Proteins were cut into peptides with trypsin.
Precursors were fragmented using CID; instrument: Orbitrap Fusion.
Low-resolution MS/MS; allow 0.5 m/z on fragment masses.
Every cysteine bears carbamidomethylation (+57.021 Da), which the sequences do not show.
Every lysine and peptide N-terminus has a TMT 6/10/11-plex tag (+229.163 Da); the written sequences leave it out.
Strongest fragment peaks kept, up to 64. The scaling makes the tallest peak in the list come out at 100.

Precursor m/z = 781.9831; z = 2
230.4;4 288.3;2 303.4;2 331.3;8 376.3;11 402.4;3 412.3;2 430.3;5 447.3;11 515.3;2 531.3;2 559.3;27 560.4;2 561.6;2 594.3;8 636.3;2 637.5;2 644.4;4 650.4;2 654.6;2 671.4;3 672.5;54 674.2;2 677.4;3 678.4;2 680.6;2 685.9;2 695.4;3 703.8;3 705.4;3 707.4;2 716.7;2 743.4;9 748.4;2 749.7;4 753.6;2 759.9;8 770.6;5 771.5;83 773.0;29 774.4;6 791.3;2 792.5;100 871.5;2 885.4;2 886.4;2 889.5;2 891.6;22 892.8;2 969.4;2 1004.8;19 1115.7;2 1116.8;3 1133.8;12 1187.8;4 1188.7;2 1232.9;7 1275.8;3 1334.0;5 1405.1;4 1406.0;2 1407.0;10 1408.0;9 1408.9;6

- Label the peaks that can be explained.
  376.3 y1, 447.3 y2, 594.3 y3, 695.4 y4, 792.5 y5, 891.6 y6, 1004.8 y7, 1133.8 y8, 1232.9 y9, 331.3 b1, 559.3 b3, 672.5 b4, 771.5 b5, 969.4 b7, 1187.8 b9, 677.4 y4-H2O, 774.4 y5-H2O, 402.4 a2, 531.3 a3, 644.4 a4, 743.4 a5, 773.0 precursor-H2O++, 560.4 b3 isotope, 1188.7 b9 isotope

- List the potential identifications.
  TVELVPTFAK (0.99)